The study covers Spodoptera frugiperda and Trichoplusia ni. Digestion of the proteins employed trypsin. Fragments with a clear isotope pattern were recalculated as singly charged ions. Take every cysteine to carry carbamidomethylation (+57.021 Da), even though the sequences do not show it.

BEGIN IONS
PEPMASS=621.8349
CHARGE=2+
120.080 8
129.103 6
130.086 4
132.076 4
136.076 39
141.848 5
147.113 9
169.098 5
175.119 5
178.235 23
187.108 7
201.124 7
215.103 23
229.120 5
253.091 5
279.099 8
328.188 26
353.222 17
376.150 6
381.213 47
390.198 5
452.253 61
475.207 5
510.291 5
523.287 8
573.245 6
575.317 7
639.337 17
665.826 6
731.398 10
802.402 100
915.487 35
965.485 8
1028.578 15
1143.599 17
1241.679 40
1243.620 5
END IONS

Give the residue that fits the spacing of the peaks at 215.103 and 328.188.
Gap of 113.085 observed, consistent with residue mass 113.084 for leucine or isoleucine (L/I).

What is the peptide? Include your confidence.
1. VDLIYETYVK [0.99]

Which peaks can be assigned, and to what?
147.113 is y1, 510.291 is y4, 639.337 is y5, 802.402 is y6, 915.487 is y7, 1028.578 is y8, 1143.599 is y9, 215.103 is b2, 328.188 is b3, 129.103 is y1-H2O, 130.086 is y1-NH3, 187.108 is a2, 201.124 is internal DL-CO, 229.120 is internal DL, 136.076 is imm Y